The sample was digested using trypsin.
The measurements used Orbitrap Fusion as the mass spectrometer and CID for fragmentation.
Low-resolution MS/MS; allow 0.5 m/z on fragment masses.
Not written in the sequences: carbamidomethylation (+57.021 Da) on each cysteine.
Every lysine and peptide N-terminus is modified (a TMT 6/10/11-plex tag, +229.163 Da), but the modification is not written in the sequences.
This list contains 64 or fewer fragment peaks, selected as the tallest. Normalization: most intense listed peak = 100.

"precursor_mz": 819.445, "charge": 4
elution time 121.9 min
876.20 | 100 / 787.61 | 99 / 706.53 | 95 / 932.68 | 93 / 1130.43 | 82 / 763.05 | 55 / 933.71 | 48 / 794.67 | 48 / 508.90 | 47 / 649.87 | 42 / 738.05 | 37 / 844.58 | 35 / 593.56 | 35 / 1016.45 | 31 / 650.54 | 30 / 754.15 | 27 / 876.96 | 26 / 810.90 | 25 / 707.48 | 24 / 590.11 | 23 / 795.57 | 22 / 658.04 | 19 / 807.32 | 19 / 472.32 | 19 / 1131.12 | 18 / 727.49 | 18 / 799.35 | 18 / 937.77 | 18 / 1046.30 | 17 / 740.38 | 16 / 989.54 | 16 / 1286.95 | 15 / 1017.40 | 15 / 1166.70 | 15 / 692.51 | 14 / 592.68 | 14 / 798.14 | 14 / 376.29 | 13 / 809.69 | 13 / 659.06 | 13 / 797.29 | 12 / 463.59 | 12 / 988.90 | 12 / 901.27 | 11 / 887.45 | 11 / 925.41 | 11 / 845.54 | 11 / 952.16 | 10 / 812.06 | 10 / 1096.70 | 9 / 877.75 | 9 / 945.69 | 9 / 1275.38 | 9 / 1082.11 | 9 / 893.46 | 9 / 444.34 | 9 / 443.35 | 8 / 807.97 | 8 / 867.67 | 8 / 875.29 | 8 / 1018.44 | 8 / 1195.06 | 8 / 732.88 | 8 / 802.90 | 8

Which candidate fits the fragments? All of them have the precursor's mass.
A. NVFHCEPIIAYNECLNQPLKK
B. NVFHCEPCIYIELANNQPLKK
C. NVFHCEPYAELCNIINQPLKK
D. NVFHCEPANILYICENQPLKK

Option D, NVFHCEPANILYICENQPLKK.

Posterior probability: 99%
Assigned peaks: {"y10++": 876.20, "b10++": 706.53, "y11++": 932.68, "y15++": 1130.43, "b11++": 763.05, "y9++": 794.67, "b6++": 508.90, "b9++": 649.87, "y8++": 738.05, "b12++": 844.58, "y6++": 593.56, "b6": 1016.45, "b11-H2O++ or y15+++": 754.15, "y7++": 658.04, "y4++": 472.32, "b4": 727.49, "y13++": 1046.30, "y12++": 989.54, "b6 isotope": 1017.40, "b17++ or b8-H2O": 1166.70, "y1": 376.29, "b13++": 901.27, "b5": 887.45, "y14++": 1082.11, "b5++": 444.34, "b2": 443.35, "y16++": 1195.06}